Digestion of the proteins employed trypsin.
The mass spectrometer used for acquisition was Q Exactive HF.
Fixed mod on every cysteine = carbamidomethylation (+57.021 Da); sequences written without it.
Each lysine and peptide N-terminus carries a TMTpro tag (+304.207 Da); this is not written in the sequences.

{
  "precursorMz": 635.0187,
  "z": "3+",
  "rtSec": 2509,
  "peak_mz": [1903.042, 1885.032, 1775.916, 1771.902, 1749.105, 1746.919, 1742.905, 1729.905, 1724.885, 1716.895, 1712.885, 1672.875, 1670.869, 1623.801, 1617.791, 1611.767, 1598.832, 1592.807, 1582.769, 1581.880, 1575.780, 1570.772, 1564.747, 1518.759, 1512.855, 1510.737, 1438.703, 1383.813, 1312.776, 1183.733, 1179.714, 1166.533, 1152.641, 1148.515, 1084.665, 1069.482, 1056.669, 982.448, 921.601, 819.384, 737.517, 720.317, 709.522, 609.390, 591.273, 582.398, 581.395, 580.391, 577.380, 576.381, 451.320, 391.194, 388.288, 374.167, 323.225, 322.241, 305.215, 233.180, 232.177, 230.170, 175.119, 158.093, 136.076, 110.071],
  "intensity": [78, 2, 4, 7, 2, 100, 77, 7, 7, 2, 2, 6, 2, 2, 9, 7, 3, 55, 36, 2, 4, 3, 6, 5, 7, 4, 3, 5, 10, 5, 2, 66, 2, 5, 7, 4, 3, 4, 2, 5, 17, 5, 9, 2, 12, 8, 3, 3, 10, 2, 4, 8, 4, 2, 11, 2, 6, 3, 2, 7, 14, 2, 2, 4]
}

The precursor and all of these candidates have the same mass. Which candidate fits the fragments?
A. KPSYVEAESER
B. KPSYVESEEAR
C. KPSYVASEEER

A
How many b and y ions does each candidate match? 15 for A, 12 for B and 10 for C.

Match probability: 0.99
Assigned peaks:
imm Y: 136.076
y(1)-NH3: 158.093
y(1): 175.119
intact tag: 305.215
y(3)-NH3: 374.167
y(3): 391.194
y(5): 591.273
a(1): 709.522
y(6): 720.317
b(1): 737.517
y(7): 819.384
b(3): 921.601
y(8): 982.448
a(4): 1056.669
y(9): 1069.482
b(4): 1084.665
y(10)-H2O: 1148.515
y(10): 1166.533
b(5): 1183.733
b(6): 1312.776
b(7): 1383.813
b(8): 1512.855
b(9)-H2O: 1581.880
precursor: 1903.042